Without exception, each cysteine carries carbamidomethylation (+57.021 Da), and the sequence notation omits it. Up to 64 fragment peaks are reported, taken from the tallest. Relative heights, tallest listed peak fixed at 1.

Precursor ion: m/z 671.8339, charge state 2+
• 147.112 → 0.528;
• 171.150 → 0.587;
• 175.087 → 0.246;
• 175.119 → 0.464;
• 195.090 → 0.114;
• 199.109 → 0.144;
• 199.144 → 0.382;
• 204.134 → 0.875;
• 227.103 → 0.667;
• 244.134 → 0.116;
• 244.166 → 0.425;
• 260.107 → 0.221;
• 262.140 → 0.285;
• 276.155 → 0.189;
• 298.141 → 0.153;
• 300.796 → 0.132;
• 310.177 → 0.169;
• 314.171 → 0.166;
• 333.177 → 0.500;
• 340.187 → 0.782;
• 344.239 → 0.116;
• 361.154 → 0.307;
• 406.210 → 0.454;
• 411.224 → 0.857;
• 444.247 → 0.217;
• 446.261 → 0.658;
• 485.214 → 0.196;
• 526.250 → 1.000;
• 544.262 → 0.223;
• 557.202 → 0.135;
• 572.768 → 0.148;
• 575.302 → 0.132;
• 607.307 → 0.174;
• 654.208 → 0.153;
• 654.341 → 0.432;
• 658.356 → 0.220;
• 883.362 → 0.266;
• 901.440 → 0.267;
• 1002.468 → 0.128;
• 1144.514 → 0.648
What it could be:
* VVDQENPREEK (0.99)
Mods: none; Elemental formula: C55H91N17O22; Calculated monoisotopic mass: 1341.6525 Da; Mass error: +0.6 ppm; Explained intensity: 24%; Bond coverage: 6 of 10; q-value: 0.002; Protein match: Vacuolar protein sorting 13 homolog A (Vps13a, A0A8I5ZVN0); Taxon: Rattus norvegicus; Neutral mass: 1341.653 Da; Stretches of unproven order: E5-N6, P7-E9
Ion assignments: y9 = 1144.514, a2 = 171.150, y1 = 147.112, b2 = 199.144, y7 = 901.440, y4-NH3 = 544.262, y5 = 658.356, y2 = 276.155, b3 = 314.171, y9^2+ = 572.768

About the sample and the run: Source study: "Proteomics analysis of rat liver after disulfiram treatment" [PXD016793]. The sample under study is from Rattus norvegicus. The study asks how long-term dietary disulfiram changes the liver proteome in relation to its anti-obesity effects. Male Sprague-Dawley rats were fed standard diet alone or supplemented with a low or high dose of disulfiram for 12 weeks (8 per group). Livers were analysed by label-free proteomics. Sample conditions: strain: Sprague-Dawley; material: liver; treatment: disulfiram; dose: 100 mg/kg body weight; medium: standard diet; time: 12 weeks. The sample was digested using trypsin. Precursors were fragmented using HCD; instrument: Q Exactive.